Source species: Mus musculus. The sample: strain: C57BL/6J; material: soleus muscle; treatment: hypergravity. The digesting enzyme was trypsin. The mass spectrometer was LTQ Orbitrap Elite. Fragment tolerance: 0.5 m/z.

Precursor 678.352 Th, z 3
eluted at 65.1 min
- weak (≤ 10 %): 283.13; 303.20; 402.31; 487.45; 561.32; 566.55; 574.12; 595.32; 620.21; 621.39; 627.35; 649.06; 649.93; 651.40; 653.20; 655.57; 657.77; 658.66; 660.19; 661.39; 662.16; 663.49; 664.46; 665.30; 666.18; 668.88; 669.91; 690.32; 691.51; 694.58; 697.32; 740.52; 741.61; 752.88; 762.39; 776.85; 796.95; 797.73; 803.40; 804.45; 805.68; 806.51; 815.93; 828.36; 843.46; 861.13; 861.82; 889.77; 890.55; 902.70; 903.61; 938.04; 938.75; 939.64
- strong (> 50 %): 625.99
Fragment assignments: 625.99 (y16+++), 938.04 (y16++), 803.40 (y6), 796.95 (y13++), 690.32 (y5), 889.77 (y15++), 740.52 (y12++), 574.12 (y9++), 804.45 (y6 isotope), 303.20 (y2), 663.49 (b13-H2O++), 691.51 (y5 isotope)
Possible sequences:
#1 SAPGKLSMDMLVLEEEKR - 0.99
Formula: C86H149N23O29S2
Theoretical neutral mass: 2032.0333 Da
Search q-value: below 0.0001
Neutral mass: 2032.034 Da
Order not fixed by the main ion series: S1-A2, G4-K5, S7-D9, M10-V12, K17-R18